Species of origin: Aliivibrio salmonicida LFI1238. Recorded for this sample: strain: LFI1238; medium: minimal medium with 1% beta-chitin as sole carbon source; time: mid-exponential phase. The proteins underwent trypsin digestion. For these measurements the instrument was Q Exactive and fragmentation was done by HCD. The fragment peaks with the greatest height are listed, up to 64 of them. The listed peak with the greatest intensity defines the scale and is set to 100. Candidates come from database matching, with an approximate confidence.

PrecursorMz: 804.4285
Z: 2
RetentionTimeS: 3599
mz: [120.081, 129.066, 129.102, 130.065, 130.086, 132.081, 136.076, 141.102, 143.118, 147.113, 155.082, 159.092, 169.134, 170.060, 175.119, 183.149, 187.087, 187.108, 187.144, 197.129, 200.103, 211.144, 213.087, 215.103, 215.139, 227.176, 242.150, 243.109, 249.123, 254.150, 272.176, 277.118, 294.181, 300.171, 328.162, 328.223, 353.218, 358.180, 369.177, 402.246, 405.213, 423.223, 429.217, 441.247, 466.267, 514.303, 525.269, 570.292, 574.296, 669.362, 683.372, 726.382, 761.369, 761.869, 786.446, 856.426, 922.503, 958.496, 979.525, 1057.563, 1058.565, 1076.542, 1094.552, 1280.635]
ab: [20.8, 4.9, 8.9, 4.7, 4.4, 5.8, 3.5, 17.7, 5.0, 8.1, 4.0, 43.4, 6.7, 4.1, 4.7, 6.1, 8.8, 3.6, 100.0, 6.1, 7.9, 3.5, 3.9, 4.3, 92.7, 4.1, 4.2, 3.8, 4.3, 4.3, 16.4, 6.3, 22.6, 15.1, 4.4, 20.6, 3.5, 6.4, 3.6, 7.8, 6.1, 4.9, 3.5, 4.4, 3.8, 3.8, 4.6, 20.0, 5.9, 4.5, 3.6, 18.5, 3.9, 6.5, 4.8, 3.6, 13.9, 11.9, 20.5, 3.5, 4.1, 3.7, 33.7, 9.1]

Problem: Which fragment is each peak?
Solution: 187.144 -> a2, 215.139 -> b2, 159.092 -> imm W, 1094.552 -> y10, 294.181 -> y2, 120.081 -> imm F, 328.223 -> b3, 979.525 -> y9, 570.292 -> y4, 726.382 -> y6, 272.176 -> LW-CO internal, 300.171 -> LW internal, 922.503 -> y8, 1280.635 -> y11, 129.102 -> y1-H2O, 147.113 -> y1, 277.118 -> FE internal, 405.213 -> y3-H2O, 197.129 -> b2-H2O, 423.223 -> y3, 669.362 -> y5, 130.086 -> y1-NH3, 249.123 -> FE-CO internal, 254.150 -> GPV internal, 227.176 -> IL internal, 155.082 -> GP internal, 514.303 -> b4, 1076.542 -> y10-H2O, 369.177 -> N(+0.98)GPV internal, 353.218 -> PVGV internal

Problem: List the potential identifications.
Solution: TILWN(+0.98)GPVGVFEFK
Assignment confidence: confident

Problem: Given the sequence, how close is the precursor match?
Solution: Computed m/z 804.4270, giving +1.8 ppm error.